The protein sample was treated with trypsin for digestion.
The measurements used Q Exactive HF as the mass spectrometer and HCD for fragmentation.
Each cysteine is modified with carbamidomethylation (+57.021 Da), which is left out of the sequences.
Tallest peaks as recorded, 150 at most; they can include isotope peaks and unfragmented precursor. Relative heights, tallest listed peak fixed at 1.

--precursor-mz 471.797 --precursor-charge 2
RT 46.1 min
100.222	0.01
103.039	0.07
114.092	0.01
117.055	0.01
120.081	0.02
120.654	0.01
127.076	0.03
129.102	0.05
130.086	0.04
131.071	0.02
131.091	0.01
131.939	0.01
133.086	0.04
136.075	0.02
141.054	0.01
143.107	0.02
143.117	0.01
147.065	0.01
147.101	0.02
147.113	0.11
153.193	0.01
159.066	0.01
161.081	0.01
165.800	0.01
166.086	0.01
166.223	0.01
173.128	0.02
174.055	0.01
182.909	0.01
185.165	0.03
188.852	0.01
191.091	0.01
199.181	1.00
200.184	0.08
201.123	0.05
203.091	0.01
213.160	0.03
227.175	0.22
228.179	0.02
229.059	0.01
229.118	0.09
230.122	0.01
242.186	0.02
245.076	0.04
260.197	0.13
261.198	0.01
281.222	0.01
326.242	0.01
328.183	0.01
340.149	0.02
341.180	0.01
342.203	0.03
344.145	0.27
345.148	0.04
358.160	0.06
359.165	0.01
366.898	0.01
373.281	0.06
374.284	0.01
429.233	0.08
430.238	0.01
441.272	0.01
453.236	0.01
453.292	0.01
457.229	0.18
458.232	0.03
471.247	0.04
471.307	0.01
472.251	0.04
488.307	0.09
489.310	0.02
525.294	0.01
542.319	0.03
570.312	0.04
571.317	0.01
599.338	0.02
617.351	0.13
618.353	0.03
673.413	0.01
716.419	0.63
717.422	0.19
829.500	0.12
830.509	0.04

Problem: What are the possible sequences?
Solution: LIVEDLLK (prob. 99%)

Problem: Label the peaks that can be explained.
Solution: y1 +K 147.113; y2 +L 260.197; y3 +L 373.281; y4 +D 488.307; y5 +E 617.351; y6 +V 716.419; y7 +I 829.500; b2 +LI 227.175; b3 +V 326.242; b5 +ED 570.312; y1-H2O 129.102; y1-NH3 130.086; y2-H2O 242.186; y5-H2O 599.338; a2 199.181; a5 542.319; internal IV-CO 185.165; internal VE-CO 201.123; internal IV 213.160; internal VE 229.118; internal ED 245.076; internal EDL-H2O 340.149; internal IVE 342.203; internal VED 344.145; internal EDL 358.160; internal IVED 457.229; internal EDLL 471.247; y1-NH3 13C 131.091; a2 13C 200.184; b2 13C 228.179; internal VE 13C 230.122; y2 13C 261.198; internal VED 13C 345.148; internal EDL 13C 359.165; y3 13C 374.284; internal IVED 13C 458.232; y4 13C 489.310; b5 13C 571.317; y5 13C 618.353; y6 13C 717.422; y7 13C 830.509

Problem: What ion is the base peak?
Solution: Peak at m/z 199.181, assigned a2: the first 2 residues (LI), charge 1+, minus CO.

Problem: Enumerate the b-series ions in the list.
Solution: b2, b3 and b5.